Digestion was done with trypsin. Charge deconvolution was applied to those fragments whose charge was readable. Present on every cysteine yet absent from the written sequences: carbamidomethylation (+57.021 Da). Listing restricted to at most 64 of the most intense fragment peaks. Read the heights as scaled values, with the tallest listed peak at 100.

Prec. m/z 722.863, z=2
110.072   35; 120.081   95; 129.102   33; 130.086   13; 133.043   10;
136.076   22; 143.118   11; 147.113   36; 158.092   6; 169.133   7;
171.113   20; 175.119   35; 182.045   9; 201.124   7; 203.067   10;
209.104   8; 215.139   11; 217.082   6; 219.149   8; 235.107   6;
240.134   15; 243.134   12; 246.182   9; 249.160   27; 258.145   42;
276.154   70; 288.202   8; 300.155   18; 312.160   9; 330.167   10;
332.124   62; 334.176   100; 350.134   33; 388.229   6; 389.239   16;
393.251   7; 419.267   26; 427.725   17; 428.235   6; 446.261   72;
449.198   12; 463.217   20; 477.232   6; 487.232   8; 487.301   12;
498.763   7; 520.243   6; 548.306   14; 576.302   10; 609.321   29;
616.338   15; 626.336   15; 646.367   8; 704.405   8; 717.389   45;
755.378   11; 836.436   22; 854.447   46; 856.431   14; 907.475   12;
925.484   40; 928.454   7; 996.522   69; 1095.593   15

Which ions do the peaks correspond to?
175.119 → y1 +R
388.229 → y4 +AAA
487.301 → y5 +V
616.338 → y6 +E
717.389 → y7 +T
854.447 → y8 +H
427.725 → y8 2+
925.484 → y9 +A
996.522 → y10 +A
498.763 → y10 2+
1095.593 → y11 +V
548.306 → y11 2+
203.067 → b2 +DS
350.134 → b3 +F
449.198 → b4 +V
520.243 → b5 +A
158.092 → y1-NH3
836.436 → y8-H2O
907.475 → y9-H2O
332.124 → b3-H2O
143.118 → internal-VA-CO
171.113 → internal-VA
209.104 → internal-AH
235.107 → internal-SF
300.155 → internal-EVA
330.167 → internal-TEV
334.176 → internal-SFV
110.072 → imm. H
120.081 → imm. F

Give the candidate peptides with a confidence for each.
  DSFVAAHTEVAAAR, confident

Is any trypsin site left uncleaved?
Zero missed sites.